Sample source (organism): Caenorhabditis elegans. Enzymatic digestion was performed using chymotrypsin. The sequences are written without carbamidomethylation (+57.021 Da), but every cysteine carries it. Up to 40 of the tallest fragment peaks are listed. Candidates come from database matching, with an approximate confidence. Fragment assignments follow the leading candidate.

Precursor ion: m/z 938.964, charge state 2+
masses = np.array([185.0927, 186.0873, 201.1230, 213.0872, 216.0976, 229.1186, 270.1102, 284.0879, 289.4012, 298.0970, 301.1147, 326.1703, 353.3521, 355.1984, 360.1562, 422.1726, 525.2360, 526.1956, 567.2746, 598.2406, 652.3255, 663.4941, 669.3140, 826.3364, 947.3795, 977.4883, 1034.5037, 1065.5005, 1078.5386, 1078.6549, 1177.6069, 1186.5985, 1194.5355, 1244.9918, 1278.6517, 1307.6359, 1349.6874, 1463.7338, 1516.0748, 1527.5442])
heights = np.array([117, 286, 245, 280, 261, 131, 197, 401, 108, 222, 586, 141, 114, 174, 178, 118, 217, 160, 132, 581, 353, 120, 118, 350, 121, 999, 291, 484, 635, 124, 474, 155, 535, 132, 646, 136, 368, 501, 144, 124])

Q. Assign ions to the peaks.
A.
186.0873 b2
201.1230 int. TV
229.1186 int. DI
284.0879 b3-NH3
301.1147 b3
326.1703 int. PVE
652.3255 y5
977.4883 y8
1078.5386 y9
1177.6069 y10
1278.6517 y11
1349.6874 y12
1463.7338 y13

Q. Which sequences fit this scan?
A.
- GQDINATVTPVECGRLF (0.99)